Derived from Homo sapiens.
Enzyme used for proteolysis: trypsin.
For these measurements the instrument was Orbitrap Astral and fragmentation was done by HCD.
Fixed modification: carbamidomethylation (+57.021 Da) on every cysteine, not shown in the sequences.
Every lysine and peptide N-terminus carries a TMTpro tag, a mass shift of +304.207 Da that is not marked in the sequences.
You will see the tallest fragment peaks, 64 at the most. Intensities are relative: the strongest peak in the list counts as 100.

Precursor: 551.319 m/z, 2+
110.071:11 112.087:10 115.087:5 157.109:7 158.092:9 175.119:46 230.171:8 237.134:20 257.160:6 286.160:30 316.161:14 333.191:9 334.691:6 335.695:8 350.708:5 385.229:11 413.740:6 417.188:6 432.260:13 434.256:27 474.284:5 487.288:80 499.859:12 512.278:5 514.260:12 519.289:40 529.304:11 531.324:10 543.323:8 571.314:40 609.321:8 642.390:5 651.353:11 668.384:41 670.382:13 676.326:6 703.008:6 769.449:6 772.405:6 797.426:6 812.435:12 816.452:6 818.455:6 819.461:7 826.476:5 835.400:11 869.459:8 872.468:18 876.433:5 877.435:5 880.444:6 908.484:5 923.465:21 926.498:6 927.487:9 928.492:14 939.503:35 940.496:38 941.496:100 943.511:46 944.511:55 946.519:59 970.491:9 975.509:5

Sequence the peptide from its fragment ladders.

Since the precursor at m/z 551.319 has charge 2+, its neutral mass is 1100.623 Da.

Here is the y series, read from the C-terminus and starting from water plus a proton (19.018):
y1 175.119: +156.101 = R
y3 333.191: +158.072 = a gap consistent with A + S, or G + T
y4 432.260: +99.069 = V
y5 531.324: +99.064 = V
y6 668.384: +137.060 = H
Beyond the last y ion, up to the whole peptide (MH+): 433.25 = E with the terminal +304.21

Here is the b series, read from the N-terminus and starting from a proton (1.007):
b1 434.256: +433.249 = E with the terminal +304.21
b2 571.314: +137.058 = H
b3 670.382: +99.068 = V
b4 769.449: +99.067 = V
b5 826.476: +57.027 = G
Gap between the last b ion and the whole peptide (MH+, less water): 257.14 = a gap consistent with R + T

From b 826.476, y 175.119 and the neutral mass: 101.04 = T

So the match is EHVVGTR, and its mass works out to 1100.626 Da.

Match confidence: high, 99%
Explained peaks: [(175.119, "y1"), (668.384, "y6"), (571.314, "b2"), (434.256, "b1"), (316.161, "y3-NH3"), (670.382, "b3"), (432.260, "y4"), (110.071, "Imm-H"), (651.353, "y6-NH3"), (385.229, "b4^2"), (112.087, "Imm-R-NH3"), (531.324, "y5"), (158.092, "y1-NH3"), (333.191, "y3"), (543.323, "a2"), (157.109, "y1-H2O"), (769.449, "b4"), (334.691, "y6^2"), (413.740, "b5^2"), (257.160, "y5-H2O^2"), (642.390, "a3"), (826.476, "b5")]